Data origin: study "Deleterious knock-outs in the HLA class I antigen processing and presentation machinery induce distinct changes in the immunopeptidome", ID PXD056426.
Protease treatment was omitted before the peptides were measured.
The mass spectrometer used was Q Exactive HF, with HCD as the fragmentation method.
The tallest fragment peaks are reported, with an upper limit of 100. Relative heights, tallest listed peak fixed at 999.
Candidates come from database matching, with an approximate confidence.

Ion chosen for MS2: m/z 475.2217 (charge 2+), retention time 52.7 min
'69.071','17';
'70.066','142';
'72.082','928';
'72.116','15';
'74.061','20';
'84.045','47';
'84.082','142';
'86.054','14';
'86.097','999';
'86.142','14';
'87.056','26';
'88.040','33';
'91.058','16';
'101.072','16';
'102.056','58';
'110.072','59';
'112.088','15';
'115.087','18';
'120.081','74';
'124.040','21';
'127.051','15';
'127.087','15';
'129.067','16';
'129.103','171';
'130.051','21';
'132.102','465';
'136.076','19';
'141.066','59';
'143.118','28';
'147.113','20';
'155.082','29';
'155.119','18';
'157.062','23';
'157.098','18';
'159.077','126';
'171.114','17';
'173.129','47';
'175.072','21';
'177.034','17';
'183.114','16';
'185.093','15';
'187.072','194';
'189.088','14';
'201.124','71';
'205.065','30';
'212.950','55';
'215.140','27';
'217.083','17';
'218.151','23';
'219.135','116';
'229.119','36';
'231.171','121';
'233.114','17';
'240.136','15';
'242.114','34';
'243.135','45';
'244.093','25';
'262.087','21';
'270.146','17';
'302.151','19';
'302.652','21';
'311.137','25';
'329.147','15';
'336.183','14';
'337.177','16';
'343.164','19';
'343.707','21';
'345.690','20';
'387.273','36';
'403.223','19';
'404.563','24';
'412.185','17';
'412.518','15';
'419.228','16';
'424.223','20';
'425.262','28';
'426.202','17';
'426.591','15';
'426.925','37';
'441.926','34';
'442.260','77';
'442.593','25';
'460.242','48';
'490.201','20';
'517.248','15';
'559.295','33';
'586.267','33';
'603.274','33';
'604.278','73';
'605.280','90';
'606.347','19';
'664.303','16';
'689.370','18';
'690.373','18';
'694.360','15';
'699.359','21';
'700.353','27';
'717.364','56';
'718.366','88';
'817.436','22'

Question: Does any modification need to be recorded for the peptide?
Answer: Yes, as follows: oxidation on M5.

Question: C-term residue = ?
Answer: It is leucine or isoleucine (L/I).

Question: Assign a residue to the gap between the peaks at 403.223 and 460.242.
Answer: The step is 57.019; glycine (G) has residue mass 57.021 and matches it.

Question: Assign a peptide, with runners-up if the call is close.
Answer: GEVGM[Oxidation]GPSSL
Confidence: 99%

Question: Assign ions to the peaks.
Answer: 86.10 = Imm-L/I, 72.08 = Imm-V, 132.10 = y1, 187.07 = b2, 129.10 = internal VG-28, 70.07 = Imm-P, 159.08 = a2, 219.14 = y2, 201.12 = y2-18, 102.06 = Imm-E, 460.24 = y5, 84.05 = Imm-E-18, 229.12 = internal EV, 242.11 = internal GPS, 205.07 = internal GM[Oxidation], 155.08 = internal GP, 157.06 = internal SS-18, 175.07 = internal SS, 262.09 = internal GM[Oxidation]G, 490.20 = b5, 403.22 = y4, 343.16 = b4, 157.10 = internal VG, 426.20 = b5-64, 664.30 = y7, 185.09 = internal PS, 127.09 = internal GP-28, 329.15 = internal GPSS

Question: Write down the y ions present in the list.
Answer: y1, y2, y4, y5 and y7.

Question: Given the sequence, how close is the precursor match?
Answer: Theoretical m/z 475.2184; mass error +6.9 ppm.

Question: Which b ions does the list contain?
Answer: b2, b4 and b5.

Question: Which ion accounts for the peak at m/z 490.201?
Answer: The ion b5 accounts for m/z 490.201: the first 5 residues (GEVGM), charge 1+.